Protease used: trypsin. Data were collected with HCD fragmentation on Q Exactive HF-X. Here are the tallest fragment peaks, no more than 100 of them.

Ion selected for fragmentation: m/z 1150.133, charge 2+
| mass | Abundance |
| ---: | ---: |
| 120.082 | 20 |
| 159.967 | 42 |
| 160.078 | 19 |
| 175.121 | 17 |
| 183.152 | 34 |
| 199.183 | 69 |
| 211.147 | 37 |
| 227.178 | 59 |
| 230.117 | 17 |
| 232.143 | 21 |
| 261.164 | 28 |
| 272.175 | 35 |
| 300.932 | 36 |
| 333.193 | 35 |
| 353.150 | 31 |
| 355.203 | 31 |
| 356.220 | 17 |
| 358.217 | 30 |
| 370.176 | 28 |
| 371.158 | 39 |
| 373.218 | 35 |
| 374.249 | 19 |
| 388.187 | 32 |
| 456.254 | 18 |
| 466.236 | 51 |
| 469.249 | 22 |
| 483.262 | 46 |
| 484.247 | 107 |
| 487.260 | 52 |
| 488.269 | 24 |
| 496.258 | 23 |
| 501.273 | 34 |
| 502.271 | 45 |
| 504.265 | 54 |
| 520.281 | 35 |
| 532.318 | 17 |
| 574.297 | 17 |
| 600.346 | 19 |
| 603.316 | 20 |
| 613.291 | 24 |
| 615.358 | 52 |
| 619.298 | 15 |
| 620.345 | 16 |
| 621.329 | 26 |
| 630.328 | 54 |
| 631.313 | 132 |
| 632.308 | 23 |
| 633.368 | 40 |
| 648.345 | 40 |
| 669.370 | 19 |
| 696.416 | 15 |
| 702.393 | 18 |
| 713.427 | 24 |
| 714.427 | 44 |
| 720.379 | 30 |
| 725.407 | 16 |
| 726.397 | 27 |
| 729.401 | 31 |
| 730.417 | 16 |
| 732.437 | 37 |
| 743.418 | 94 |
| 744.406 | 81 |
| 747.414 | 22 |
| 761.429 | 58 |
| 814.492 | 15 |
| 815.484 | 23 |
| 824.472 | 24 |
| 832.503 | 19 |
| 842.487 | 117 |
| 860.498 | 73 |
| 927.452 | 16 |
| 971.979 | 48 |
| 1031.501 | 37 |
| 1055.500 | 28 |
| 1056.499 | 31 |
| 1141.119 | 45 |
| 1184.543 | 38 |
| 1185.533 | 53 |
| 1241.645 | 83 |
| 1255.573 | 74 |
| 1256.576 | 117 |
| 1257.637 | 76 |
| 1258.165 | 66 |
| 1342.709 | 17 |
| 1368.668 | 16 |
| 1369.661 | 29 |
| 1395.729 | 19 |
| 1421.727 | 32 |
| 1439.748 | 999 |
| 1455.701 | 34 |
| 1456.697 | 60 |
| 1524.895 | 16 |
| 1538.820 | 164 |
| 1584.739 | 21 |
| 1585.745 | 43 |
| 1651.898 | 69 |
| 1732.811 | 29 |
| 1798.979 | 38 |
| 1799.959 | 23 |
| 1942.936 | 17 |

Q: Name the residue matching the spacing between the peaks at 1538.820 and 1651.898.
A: The spacing of 113.078 matches leucine or isoleucine (L/I), whose residue mass is 113.084.

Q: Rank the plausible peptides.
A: QTGTLFLVPTPIGNLQDMTPR
Estimated probability: 90%

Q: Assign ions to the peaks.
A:
120.08  imm F
175.12  y1
183.15  internal PI-28
211.15  internal PI
230.12  b2
261.16  internal LF
272.18  y2
370.18  b4-18
371.16  b4-17
374.25  internal LFL
388.19  b4
483.26  b5-18
484.25  b5-17
501.27  b5
504.27  y4
619.30  y5
620.35  a6
621.33  y11^2
630.33  b6-18
631.31  b6-17
648.35  b6
720.38  y13^2
743.42  b7-18
744.41  b7-17
761.43  b7
832.50  a8
842.49  b8-18
860.50  b8
1031.50  y9
1141.12  prec-18^2
1241.65  y11
1421.73  y13-18
1439.75  y13
1538.82  y14
1651.90  y15
1798.98  y16

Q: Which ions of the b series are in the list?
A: b2, b4, b5, b6, b7 and b8.

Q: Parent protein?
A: Ribosomal RNA small subunit methyltransferase I (rsmI, A0AB35G1K7, Leuconostoc gelidum), residues 11 to 31 (not unique: other genes encoding it, 1).

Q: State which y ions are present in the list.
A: y1, y2, y4, y5, y9, y11, y13, y14, y15 and y16.

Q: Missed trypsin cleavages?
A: Zero missed sites.